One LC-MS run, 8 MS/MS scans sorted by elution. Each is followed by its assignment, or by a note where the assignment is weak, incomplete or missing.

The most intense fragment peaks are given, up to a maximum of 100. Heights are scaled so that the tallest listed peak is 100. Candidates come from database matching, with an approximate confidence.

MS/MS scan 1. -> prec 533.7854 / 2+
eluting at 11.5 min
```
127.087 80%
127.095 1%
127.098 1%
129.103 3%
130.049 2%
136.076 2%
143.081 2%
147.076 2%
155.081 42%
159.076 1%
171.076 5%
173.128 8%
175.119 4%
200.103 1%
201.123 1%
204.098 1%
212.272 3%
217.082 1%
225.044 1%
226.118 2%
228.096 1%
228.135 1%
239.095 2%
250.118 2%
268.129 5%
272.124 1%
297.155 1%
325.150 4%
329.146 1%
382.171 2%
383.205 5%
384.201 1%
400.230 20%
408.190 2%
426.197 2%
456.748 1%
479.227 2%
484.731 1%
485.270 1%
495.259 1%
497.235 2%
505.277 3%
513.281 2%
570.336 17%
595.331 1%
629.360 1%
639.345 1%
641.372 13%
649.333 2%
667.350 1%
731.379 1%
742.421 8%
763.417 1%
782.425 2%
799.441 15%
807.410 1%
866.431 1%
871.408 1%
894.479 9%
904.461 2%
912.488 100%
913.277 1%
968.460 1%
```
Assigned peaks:
* 175.119 = y1
* 400.230 = y4
* 570.336 = y6
* 641.372 = y7
* 742.421 = y8
* 799.441 = y9
* 912.488 = y10
* 456.748 = y10++
* 505.277 = y11++
* 155.081 = b2
* 268.129 = b3
* 325.150 = b4
* 426.197 = b5
* 497.235 = b6
* 383.205 = y4-NH3
* 894.479 = y10-H2O
* 250.118 = b3-H2O
* 408.190 = b5-H2O
* 479.227 = b6-H2O
* 649.333 = b8-H2O
* 127.087 = a2
* 297.155 = a4
* 143.081 = int P[Oxidation]G-CO
* 159.076 = int GT
* 171.076 = int P[Oxidation]G
* 226.118 = int PGA
* 272.124 = int P[Oxidation]GT
Peptide call: GPP[Oxidation]GTAGIPGAR (90%)

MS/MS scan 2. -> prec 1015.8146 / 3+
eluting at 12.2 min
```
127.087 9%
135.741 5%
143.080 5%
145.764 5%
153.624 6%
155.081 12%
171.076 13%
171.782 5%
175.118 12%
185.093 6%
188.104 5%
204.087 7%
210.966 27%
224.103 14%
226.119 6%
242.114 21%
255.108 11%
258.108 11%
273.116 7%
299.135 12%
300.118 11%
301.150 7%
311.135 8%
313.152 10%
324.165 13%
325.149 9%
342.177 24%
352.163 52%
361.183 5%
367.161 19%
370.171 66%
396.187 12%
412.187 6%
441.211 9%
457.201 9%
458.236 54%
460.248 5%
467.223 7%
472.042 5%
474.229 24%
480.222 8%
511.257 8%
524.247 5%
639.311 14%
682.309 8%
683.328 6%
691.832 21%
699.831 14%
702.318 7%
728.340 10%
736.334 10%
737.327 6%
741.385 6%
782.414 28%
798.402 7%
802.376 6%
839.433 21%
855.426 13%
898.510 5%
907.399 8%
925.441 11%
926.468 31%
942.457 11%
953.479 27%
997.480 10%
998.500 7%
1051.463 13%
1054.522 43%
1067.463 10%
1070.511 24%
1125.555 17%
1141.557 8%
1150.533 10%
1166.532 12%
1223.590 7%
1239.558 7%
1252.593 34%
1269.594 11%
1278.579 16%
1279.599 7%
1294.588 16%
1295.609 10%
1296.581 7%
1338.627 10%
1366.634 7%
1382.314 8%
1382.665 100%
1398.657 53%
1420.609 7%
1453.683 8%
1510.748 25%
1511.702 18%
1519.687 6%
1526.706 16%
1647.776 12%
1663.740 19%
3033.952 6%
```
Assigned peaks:
* 175.118 = y1
* 361.183 = y3
* 458.236 = y4
* 798.402 = y8
* 855.426 = y9
* 942.457 = y10
* 1070.511 = y12
* 1141.557 = y13
* 1398.657 = y16
* 699.831 = y16++
* 1526.706 = y18
* 1338.627 = y31++
* 155.081 = b2
* 242.114 = b3
* 299.135 = b4
* 370.171 = b5
* 467.223 = b6
* 524.247 = b7
* 736.334 = b9
* 907.399 = b11
* 1420.609 = b17
* 1519.687 = b18
* 1647.776 = b20
* 1294.588 = b32++
* 441.211 = y4-NH3
* 925.441 = y10-NH3
* 997.480 = y24-NH3++
* 1252.593 = y29-H2O++
* 224.103 = b3-H2O
* 352.163 = b5-H2O
* 702.318 = b17-NH3++
* 127.087 = a2
* 342.177 = a5
* 226.119 = int GAP
* 258.108 = int GEA
* 273.116 = int GSAG
* 313.152 = int PSGA
* 367.161 = int PGPD
* 457.201 = int P[Oxidation]GSAGA
* 737.327 = b9 iso1
Peptide call: GPSGAPGPDGNKGEAGAVGAP[Oxidation]GSAGASGP[Oxidation]GGLPGER (15%); else GPSGAPGP[Oxidation]DGNKGEAGAVGAP[Oxidation]GSAGASGPGGLPGER (10%); else GPSGAP[Oxidation]GPDGNKGEAGAVGAP[Oxidation]GSAGASGPGGLPGER (10%); else something else (65%)

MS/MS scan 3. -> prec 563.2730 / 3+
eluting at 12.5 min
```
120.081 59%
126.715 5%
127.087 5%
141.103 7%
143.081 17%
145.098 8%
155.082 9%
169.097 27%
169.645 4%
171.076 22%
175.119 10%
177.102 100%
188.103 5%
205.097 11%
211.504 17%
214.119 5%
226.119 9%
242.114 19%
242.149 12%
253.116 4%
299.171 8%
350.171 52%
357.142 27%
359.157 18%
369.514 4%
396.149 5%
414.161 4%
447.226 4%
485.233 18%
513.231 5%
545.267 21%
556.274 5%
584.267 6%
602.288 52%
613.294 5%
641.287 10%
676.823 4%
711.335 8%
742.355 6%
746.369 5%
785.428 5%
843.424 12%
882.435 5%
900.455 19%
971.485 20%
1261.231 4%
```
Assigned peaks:
* 175.119 = y1
* 545.267 = y5
* 602.288 = y6
* 843.424 = y8
* 900.455 = y9
* 971.485 = y10
* 742.355 = y16++
* 205.097 = b2
* 584.267 = y6-H2O
* 882.435 = y9-H2O
* 613.294 = y13-NH3++
* 676.823 = y15-H2O++
* 177.102 = a2
* 127.087 = int GP-CO
* 143.081 = int P[Oxidation]G-CO
* 155.082 = int GP
* 171.076 = int P[Oxidation]G
* 242.114 = int P[Oxidation]GA
* 242.149 = int P[Oxidation]K
* 299.171 = int GP[Oxidation]K
* 357.142 = int P[Oxidation]GAD
* 414.161 = int P[Oxidation]GADG
* 513.231 = int P[Oxidation]GADGV
* 120.081 = immonium F
Peptide call: GFP[Oxidation]GADGVAGP[Oxidation]KGPSGER (35%); else something else (65%)

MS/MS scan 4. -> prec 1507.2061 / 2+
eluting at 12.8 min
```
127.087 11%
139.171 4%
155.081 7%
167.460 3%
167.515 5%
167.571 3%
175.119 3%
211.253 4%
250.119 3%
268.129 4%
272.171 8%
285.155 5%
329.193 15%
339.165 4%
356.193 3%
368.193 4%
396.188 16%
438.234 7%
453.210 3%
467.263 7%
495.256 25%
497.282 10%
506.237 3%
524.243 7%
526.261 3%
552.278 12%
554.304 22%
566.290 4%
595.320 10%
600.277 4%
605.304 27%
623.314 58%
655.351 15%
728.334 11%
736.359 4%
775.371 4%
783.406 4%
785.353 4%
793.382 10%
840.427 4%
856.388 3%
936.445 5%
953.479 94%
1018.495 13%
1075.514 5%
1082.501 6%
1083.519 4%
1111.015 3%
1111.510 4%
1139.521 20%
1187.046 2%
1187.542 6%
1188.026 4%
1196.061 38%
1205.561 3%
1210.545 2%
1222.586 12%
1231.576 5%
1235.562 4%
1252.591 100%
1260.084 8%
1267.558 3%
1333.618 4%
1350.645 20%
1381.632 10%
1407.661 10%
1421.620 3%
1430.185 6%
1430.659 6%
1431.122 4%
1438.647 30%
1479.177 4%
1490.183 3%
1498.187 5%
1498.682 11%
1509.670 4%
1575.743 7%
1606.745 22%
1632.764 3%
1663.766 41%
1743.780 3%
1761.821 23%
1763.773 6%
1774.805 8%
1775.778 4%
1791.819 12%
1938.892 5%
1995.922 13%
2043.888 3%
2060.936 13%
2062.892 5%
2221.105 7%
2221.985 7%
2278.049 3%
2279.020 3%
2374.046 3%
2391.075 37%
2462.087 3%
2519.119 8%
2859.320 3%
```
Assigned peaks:
* 175.119 = y1
* 272.171 = y2
* 329.193 = y3
* 497.282 = y5
* 554.304 = y6
* 655.351 = y7
* 783.406 = y8
* 840.427 = y9
* 953.479 = y10
* 1252.591 = y13
* 1381.632 = y14
* 1438.647 = y15
* 1606.745 = y17
* 1663.766 = y18
* 1791.819 = y19
* 1938.892 = y20
* 1995.922 = y21
* 1111.015 = y23++
* 2278.049 = y24
* 2391.075 = y25
* 1196.061 = y25++
* 1231.576 = y26++
* 1260.084 = y27++
* 2859.320 = y31
* 1430.185 = y31++
* 155.081 = b2
* 268.129 = b3
* 396.188 = b5
* 495.256 = b6
* 552.278 = b7
* 623.314 = b8
* 736.359 = b9
* 793.382 = b10
* 1018.495 = b12
* 1075.514 = b13
* 1222.586 = b14
* 1350.645 = b15
* 1407.661 = b16
* 1575.743 = b18
* 1632.764 = b19
* 1761.821 = b20
* 2060.936 = b23
* 936.445 = y10-NH3
* 1235.562 = y13-NH3
* 1421.620 = y15-NH3
* 1774.805 = y19-NH3
* 2374.046 = y25-NH3
* 1187.046 = y25-H2O++
* 1187.542 = y25-NH3++
* 250.119 = b3-H2O
* 605.304 = b8-H2O
* 775.371 = b10-H2O
* 1205.561 = b14-NH3
* 1333.618 = b15-NH3
* 2043.888 = b23-NH3
* 127.087 = a2
* 368.193 = a5
* 467.263 = a6
* 595.320 = a8
* 1498.187 = precursor-H2O++
* 1498.682 = precursor-NH3++
* 285.155 = int GAVG
* 339.165 = int PP[Oxidation]GA
* 438.234 = int PP[Oxidation]GAV
* 453.210 = int P[Oxidation]GPQG
* 600.277 = int P[Oxidation]GPQGF
* 1111.510 = y23++ iso1
* 1188.026 = y25-NH3++ iso1
* 2279.020 = y24 iso1
Peptide call: GPP[Oxidation]GAVGAP[Oxidation]GPQGFQGPAGEP[Oxidation]GEP[Oxidation]GQTGPAGPR (75%); else something else (25%)

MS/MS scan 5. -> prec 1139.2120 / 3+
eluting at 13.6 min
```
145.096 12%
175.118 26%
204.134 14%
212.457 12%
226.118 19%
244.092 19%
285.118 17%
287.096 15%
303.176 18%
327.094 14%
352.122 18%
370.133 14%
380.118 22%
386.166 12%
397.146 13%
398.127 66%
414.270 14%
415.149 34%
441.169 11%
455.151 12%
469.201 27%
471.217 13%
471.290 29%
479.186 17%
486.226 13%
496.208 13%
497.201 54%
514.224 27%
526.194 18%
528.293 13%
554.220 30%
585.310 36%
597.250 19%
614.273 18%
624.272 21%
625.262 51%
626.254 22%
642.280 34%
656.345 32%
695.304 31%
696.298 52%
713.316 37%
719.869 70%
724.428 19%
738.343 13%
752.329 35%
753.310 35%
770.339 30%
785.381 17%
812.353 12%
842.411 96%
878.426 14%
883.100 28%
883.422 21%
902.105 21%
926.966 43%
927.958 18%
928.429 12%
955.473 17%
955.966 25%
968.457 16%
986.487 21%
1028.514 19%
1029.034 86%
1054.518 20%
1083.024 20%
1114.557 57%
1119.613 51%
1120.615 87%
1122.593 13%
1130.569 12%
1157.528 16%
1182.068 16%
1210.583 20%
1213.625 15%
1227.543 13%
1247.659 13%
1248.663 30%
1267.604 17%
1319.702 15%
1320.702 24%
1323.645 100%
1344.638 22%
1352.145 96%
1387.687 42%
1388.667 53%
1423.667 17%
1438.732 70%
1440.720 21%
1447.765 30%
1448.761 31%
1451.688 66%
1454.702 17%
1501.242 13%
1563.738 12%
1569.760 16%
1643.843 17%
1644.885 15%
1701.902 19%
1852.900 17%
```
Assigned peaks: nothing assigned
Peptide call: no reliable match

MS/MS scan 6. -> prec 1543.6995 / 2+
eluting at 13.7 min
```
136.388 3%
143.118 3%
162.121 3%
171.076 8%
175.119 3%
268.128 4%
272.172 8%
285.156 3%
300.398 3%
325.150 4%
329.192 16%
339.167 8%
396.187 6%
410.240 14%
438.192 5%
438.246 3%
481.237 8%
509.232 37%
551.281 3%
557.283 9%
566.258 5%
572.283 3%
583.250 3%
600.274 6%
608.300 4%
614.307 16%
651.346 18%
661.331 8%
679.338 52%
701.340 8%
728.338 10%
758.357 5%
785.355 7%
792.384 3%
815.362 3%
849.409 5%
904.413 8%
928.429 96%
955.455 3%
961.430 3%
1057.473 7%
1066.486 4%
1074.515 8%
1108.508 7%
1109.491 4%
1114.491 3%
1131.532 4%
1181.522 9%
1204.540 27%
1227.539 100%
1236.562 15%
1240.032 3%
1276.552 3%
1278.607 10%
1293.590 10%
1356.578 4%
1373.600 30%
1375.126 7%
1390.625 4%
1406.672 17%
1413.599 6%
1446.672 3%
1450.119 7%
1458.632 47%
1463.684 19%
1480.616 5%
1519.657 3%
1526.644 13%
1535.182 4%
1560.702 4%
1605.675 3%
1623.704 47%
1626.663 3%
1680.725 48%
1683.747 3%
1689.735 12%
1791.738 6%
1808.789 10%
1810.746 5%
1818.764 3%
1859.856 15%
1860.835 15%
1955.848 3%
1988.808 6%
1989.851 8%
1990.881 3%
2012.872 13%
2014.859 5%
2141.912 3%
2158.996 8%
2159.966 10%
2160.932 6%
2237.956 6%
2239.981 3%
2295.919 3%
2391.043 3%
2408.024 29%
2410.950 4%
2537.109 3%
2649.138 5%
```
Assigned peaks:
* 175.119 = y1
* 272.172 = y2
* 329.192 = y3
* 557.283 = y5
* 614.307 = y6
* 701.340 = y7
* 758.357 = y8
* 928.429 = y10
* 1057.473 = y11
* 1114.491 = y12
* 1227.539 = y13
* 1356.578 = y14
* 1413.599 = y15
* 1526.644 = y16
* 1623.704 = y17
* 1680.725 = y18
* 1808.789 = y19
* 1955.848 = y20
* 2012.872 = y21
* 2237.956 = y23
* 2408.024 = y25
* 1204.540 = y25++
* 1240.032 = y26++
* 2649.138 = y28
* 1373.600 = y29++
* 1458.632 = y31++
* 551.281 = b6
* 608.300 = b7
* 679.338 = b8
* 792.384 = b9
* 849.409 = b10
* 1074.515 = b12
* 1131.532 = b13
* 1278.607 = b14
* 1406.672 = b15
* 1463.684 = b16
* 1859.856 = b20
* 2158.996 = b23
* 1605.675 = y17-H2O
* 1791.738 = y19-NH3
* 2391.043 = y25-NH3
* 1450.119 = y31-NH3++
* 661.331 = b8-H2O
* 1446.672 = b16-NH3
* 2141.912 = b23-NH3
* 143.118 = a2
* 651.346 = a8
* 1535.182 = precursor-NH3++
* 171.076 = int P[Oxidation]G
* 268.128 = int P[Oxidation]GP
* 325.150 = int GPP[Oxidation]G
* 339.167 = int PP[Oxidation]GA
* 396.187 = int P[Oxidation]GPQ
* 438.192 = int P[Oxidation]GPP[Oxidation]G
* 509.232 = int P[Oxidation]GPP[Oxidation]GA
* 600.274 = int P[Oxidation]GPQGF
* 1860.835 = b20 iso1
* 2159.966 = b23 iso1
Peptide call: GLP[Oxidation]GPP[Oxidation]GAP[Oxidation]GPQGFQGPP[Oxidation]GEP[Oxidation]GEP[Oxidation]GGSGPMGPR (70%); else something else (30%)

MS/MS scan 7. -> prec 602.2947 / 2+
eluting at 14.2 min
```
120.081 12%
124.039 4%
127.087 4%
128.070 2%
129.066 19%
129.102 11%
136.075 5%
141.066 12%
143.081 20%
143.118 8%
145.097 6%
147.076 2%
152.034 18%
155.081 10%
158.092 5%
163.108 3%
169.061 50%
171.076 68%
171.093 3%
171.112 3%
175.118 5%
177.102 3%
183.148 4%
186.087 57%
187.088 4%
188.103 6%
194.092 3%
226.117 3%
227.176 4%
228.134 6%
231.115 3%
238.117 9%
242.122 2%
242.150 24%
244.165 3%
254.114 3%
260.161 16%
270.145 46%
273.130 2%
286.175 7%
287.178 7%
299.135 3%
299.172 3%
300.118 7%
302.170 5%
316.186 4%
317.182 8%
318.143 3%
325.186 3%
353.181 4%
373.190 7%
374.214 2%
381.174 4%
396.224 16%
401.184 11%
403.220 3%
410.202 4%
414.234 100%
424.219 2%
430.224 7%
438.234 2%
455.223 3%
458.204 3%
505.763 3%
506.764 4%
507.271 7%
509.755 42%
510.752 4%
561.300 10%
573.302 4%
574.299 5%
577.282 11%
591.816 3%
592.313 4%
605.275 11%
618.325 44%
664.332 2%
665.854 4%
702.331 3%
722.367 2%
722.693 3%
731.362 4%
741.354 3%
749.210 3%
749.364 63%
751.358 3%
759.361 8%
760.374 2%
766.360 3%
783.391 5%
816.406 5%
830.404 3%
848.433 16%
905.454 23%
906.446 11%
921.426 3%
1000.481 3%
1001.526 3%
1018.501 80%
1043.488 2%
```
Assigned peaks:
* 260.161 = y2
* 317.182 = y3
* 414.234 = y4
* 561.300 = y5
* 618.325 = y6
* 749.364 = y7
* 848.433 = y8
* 905.454 = y9
* 1018.501 = y10
* 509.755 = y10++
* 186.087 = b2
* 299.135 = b3
* 455.223 = b5
* 129.102 = y1-H2O
* 242.150 = y2-H2O
* 299.172 = y3-H2O
* 396.224 = y4-H2O
* 169.061 = b2-NH3
* 158.092 = a2
* 127.087 = int PG-CO
* 143.081 = int P[Oxidation]G-CO
* 155.081 = int PG
* 171.076 = int P[Oxidation]G
* 231.115 = int VM
* 270.145 = int P[Oxidation]GV
* 401.184 = int P[Oxidation]GVM
* 458.204 = int P[Oxidation]GVMG
* 605.275 = int P[Oxidation]GVMGF
* 120.081 = immonium F
* 187.088 = b2 iso1
* 906.446 = y9 iso1
Peptide call: GQP[Oxidation]GVMGFPGP[Oxidation]K (75%); else something else (25%)

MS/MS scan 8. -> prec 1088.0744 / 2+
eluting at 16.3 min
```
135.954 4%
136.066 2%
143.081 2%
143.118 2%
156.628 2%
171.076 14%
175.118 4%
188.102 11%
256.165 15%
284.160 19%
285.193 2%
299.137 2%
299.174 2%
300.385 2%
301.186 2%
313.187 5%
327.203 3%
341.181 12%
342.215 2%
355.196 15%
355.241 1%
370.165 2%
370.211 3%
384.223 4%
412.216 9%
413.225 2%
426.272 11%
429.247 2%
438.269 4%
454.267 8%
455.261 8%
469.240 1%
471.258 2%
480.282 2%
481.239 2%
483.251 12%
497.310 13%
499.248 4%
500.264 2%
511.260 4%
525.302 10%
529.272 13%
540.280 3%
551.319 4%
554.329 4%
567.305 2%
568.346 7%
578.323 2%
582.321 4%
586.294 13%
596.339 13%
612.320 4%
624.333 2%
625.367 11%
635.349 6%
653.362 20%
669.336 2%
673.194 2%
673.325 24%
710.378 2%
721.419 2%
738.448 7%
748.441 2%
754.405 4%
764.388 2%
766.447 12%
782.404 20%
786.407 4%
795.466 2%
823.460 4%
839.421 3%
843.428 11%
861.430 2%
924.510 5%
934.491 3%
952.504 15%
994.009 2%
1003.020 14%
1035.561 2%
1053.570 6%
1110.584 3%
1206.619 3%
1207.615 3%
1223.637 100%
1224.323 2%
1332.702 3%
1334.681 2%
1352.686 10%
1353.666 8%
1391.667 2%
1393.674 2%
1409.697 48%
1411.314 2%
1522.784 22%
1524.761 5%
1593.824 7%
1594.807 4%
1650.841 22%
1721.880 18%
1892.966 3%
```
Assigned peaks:
* 175.118 = y1
* 529.272 = y5
* 586.294 = y6
* 673.325 = y7
* 786.407 = y8
* 843.428 = y9
* 1053.570 = y11
* 1110.584 = y12
* 1223.637 = y13
* 612.320 = y13++
* 1352.686 = y14
* 1409.697 = y15
* 1522.784 = y16
* 1593.824 = y17
* 1650.841 = y18
* 1721.880 = y19
* 1003.020 = y22++
* 284.160 = b3
* 341.181 = b4
* 454.267 = b5
* 525.302 = b6
* 582.321 = b7
* 653.362 = b8
* 766.447 = b9
* 823.460 = b10
* 952.504 = b11
* 1332.702 = b15
* 1035.561 = y11-H2O
* 1206.619 = y13-NH3
* 1334.681 = y14-H2O
* 994.009 = y22-H2O++
* 635.349 = b8-H2O
* 748.441 = b9-H2O
* 934.491 = b11-H2O
* 143.118 = a2
* 256.165 = a3
* 313.187 = a4
* 426.272 = a5
* 497.310 = a6
* 554.329 = a7
* 625.367 = a8
* 738.448 = a9
* 795.466 = a10
* 924.510 = a11
* 143.081 = int P[Oxidation]G-CO
* 171.076 = int P[Oxidation]G
* 299.174 = int GIAG
* 355.196 = int P[Oxidation]GIA
* 412.216 = int P[Oxidation]GIAG
* 483.251 = int P[Oxidation]GIAGA
* 551.319 = int P[Oxidation]GPLGI
* 413.225 = int P[Oxidation]GIAG iso1
* 1207.615 = y13-NH3 iso1
* 1594.807 = y17 iso1
Peptide call: GLP[Oxidation]GIAGALGEP[Oxidation]GPLGISGP[Oxidation]P[Oxidation]GAR (75%); else something else (25%)

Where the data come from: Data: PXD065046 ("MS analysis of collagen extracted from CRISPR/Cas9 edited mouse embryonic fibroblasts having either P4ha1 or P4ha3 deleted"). The sample was sourced from Mus musculus. Collagen was purified from the medium of CRISPR/Cas9 edited mouse embryonic fibroblasts lacking P4ha1 or P4ha3, and analysed by LC-MS/MS to assess proline and 4-hydroxyproline content. The design compares knockout lines with wild type cells. Recorded for this sample: material: purified collagen from cell culture medium. Cleaved with trypsin. Data were collected with HCD fragmentation on Q Exactive HF.